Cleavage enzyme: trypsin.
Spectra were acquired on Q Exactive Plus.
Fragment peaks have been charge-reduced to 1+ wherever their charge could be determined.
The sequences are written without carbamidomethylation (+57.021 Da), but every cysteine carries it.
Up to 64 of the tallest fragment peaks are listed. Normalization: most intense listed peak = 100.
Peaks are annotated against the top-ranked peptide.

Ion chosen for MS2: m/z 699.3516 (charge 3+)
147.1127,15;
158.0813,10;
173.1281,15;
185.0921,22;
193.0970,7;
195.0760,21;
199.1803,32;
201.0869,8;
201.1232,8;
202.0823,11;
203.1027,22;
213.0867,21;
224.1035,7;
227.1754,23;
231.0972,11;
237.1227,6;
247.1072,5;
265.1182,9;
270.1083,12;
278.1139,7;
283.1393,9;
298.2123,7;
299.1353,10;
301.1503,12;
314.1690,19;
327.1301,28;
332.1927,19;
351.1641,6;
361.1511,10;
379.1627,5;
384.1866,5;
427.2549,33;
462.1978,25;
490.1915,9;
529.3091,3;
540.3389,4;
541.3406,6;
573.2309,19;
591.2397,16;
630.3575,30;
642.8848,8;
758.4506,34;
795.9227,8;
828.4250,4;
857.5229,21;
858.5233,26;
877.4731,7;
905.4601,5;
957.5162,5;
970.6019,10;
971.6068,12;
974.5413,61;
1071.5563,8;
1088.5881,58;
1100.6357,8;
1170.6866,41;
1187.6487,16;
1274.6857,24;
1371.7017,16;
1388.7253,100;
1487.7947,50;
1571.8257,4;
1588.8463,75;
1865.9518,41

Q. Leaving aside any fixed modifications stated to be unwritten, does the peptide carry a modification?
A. Negative.

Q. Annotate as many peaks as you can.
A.
m/z 147.11: y1
m/z 173.13: internal-TV-CO
m/z 201.12: internal-TV
m/z 202.08: internal-NS
m/z 203.10: a2
m/z 213.09: b2-H2O
m/z 231.10: b2
m/z 237.12: internal-YT-CO
m/z 247.11: internal-YT-H2O
m/z 265.12: internal-YT
m/z 270.11: b3-H2O
m/z 278.11: internal-GGY
m/z 283.14: internal-VNS-H2O
m/z 301.15: internal-VNS
m/z 327.13: b4-H2O
m/z 332.19: y3
m/z 379.16: internal-TGGY
m/z 490.19: b5-H2O
m/z 591.24: b6-H2O
m/z 957.52: y8-NH3
m/z 974.54: y8
m/z 1071.56: y9-NH3
m/z 1088.59: y9
m/z 1187.65: y10
m/z 1274.69: y11
m/z 1371.70: y12-NH3
m/z 1388.73: y12
m/z 1487.79: y13
m/z 1571.83: y14-NH3
m/z 1588.85: y14
m/z 1865.95: y17

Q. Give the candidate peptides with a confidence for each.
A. ETGGYTVNSVNPFRIEGQK
Probability: 0.99

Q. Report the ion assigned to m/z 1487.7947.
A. m/z 1487.7947 = y13; the last 13 residues (VNSVNPFRIEGQK), charge 1+.

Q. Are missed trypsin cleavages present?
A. Yes; the enzyme missed 1, after R14.

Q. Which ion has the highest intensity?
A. The peak at m/z 1388.7253 belongs to y12, i.e. the last 12 residues (NSVNPFRIEGQK), charge 1+.